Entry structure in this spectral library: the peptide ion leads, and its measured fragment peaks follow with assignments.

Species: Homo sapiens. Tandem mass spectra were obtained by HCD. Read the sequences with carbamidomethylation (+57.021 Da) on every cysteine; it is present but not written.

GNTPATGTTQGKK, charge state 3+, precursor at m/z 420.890
101.071 8.4 [Q immonium] / 102.055 15.1 /
104.053 13.6 / 110.072 32.1 /
112.087 8.6 / 127.050 17.4 /
129.102 100.0 [y1-H2O] / 130.087 15.3 [y1-NH3] /
136.076 8.6 / 141.102 12.9 /
147.113 34.5 [y1] / 149.024 9.1 /
155.045 15.8 [b2-NH3] / 169.097 16.5 /
171.077 10.9 / 172.072 41.9 [b2] /
175.119 16.6 / 185.092 7.9 /
186.124 6.8 / 207.113 6.8 /
209.105 7.9 / 216.135 7.1 /
227.114 10.1 / 234.145 11.1 /
251.151 7.7 / 270.146 6.2 [int. TPA] /
273.120 17.1 [b3] / 275.208 6.1 [y2] /
281.172 8.0 [y5 2+] / 306.159 15.5 /
307.173 7.2 / 321.178 14.5 /
330.186 15.4 [y10 3+] / 332.230 9.2 [y3] /
357.864 12.5 / 360.205 8.1 [y7 2+] /
363.670 9.3 / 370.163 8.8 /
388.894 8.2 / 403.215 16.8 /
409.214 13.8 / 410.731 9.3 [y8 2+] /
411.201 7.1 / 411.699 7.6 /
412.724 6.3 / 414.889 9.4 [parent-H2O 3+] /
415.540 7.9 / 446.249 14.8 [y9 2+] /
460.292 7.1 [y4] / 481.208 18.2 /
485.771 19.9 [y10-H2O 2+] / 494.775 71.4 [y10 2+] /
545.300 19.5 [y11 2+] / 545.794 10.5 /
561.338 10.9 [y5] / 573.308 9.3 /
582.278 6.1 / 612.247 11.8 /
613.341 13.0 / 702.420 6.4 /
712.219 7.2 / 719.404 14.0 [y7] /
820.453 21.3 [y8] / 891.490 15.1 [y9]
Conf.: 0.99

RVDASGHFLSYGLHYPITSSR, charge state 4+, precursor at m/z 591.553
110.072 69.4 [H immonium] / 120.081 11.7 [b2-NH3 2+] /
129.103 1.6 / 136.076 16.9 [Y immonium] /
147.113 1.4 / 175.119 2.8 [y1] /
183.149 8.3 [int. PI-CO] / 187.146 1.2 /
201.123 1.1 [int. LS] / 211.143 2.0 [int. PI] /
233.165 1.1 / 273.134 1.9 [int. HY-CO] /
277.116 1.4 / 282.120 1.1 [int. SGH] /
284.008 1.6 / 301.129 2.0 [int. HY] /
308.124 1.7 [int. SYG] / 329.467 1.6 /
330.686 1.9 [y6 2+] / 344.154 1.1 /
348.182 2.2 / 355.072 2.8 /
362.179 9.8 [b7 2+] / 371.205 4.7 [b3] /
433.203 1.3 [y4-NH3] / 435.713 2.2 [b8 2+] /
450.231 15.7 [y4] / 529.271 2.1 [b5] /
537.316 6.7 / 558.295 4.7 [a6] /
563.313 4.8 [y5] / 586.294 26.4 [b6] /
643.349 5.0 [y6-NH3] / 645.812 10.6 [b12 2+] /
660.367 100.0 [y6] / 688.374 1.4 /
702.358 4.6 [b13 2+] / 707.415 1.8 /
723.347 9.7 [b7] / 747.903 1.3 /
756.886 1.9 / 794.448 1.4 /
806.403 2.0 [y7-NH3] / 823.431 16.4 [y7] /
852.912 1.5 / 960.486 2.4 [y8] /
980.051 1.4 / 1040.390 1.6 /
1130.186 1.9 / 1403.715 4.3 [b13] /
1404.693 2.1
Conf.: 0.99

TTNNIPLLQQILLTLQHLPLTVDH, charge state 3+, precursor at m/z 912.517
101.071 11.6 [Q immonium] / 110.072 46.7 [H immonium] /
119.086 19.5 / 130.086 17.4 /
156.077 60.1 [y1] / 157.097 10.8 /
175.108 18.9 [a2] / 183.149 54.3 [int. IP-CO] /
184.072 16.3 / 185.092 16.9 [b2-H2O] /
201.098 19.2 [int. NN-CO] / 203.103 30.3 [b2] /
211.144 75.3 [int. IP] / 212.066 20.4 /
216.098 16.3 [int. TN] / 229.093 69.5 [int. NN] /
242.150 25.5 [int. LQ] / 253.093 17.7 [y2-H2O] /
257.124 19.7 [int. QQ] / 271.103 46.8 [y2] /
294.181 11.2 [int. PLT-H2O] / 299.135 12.8 [b3-H2O] /
312.192 9.9 [int. PLT] / 317.145 11.9 [b3] /
324.228 32.1 [int. IPL] / 330.140 13.8 [int. TNN] /
342.177 20.2 [int. NNI] / 353.182 15.5 /
355.234 10.6 [int. LLQ] / 370.172 15.0 [y3] /
370.208 24.6 [int. LQQ] / 379.209 10.2 [int. LQH] /
386.167 23.3 / 403.193 13.9 [a4] /
413.178 14.5 [b4-H2O] / 414.161 28.9 [b4-NH3] /
431.188 70.7 [b4] / 452.287 34.4 [int. PLLQ] /
466.265 11.0 / 469.313 14.3 /
471.220 18.9 [y4] / 482.223 10.2 /
483.292 13.5 [int. LLQQ] / 499.250 21.2 /
509.235 10.0 / 516.278 17.3 [a5] /
526.290 26.1 [int. PLTVD] / 527.247 18.0 [b5-NH3] /
544.271 31.8 [b5] / 563.317 11.4 /
580.345 41.7 [int. PLLQQ] / 593.340 14.9 /
663.345 14.4 [y6-H2O] / 681.356 100.0 [y6] /
693.429 34.1 [int. PLLQQI] / 706.425 19.0 /
794.440 20.9 [y7] / 806.514 19.1 /
819.508 18.2 / 931.497 16.0 [y8] /
1042.536 10.4 [y9-NH3] / 1273.691 18.3 [y11] /
1386.773 14.2 [y12] / 1499.856 15.1 [y13]
Conf.: 0.99

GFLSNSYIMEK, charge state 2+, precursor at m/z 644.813
110.072 12.4 / 120.081 63.9 [F immonium] /
127.663 4.4 / 129.103 8.5 [y1-H2O] /
130.086 5.5 [y1-NH3] / 136.076 11.6 [Y immonium] /
147.113 15.4 [y1] / 158.092 8.1 /
173.128 5.5 [int. LS-CO] / 175.119 6.8 /
176.494 5.7 / 177.102 100.0 [a2] /
201.106 10.0 / 201.124 9.7 [int. LS] /
205.097 81.0 [b2] / 215.138 6.4 /
217.613 4.8 / 225.124 28.3 /
229.100 7.2 / 233.164 7.3 /
243.134 27.7 / 258.144 9.6 [y2-H2O] /
276.154 28.2 [y2] / 284.010 13.2 /
298.572 7.1 / 352.202 7.0 /
372.176 28.8 / 407.196 44.4 [y3] /
459.057 7.7 / 471.801 7.7 /
520.278 12.7 [y4] / 625.824 7.7 /
676.362 12.8 / 689.509 7.5 /
770.376 28.2 [y6] / 805.409 37.9 /
867.403 10.5 [y7-NH3] / 884.424 29.6 [y7] /
918.478 15.3 / 971.447 89.7 [y8] /
1084.537 29.3 [y9]
Conf.: 0.99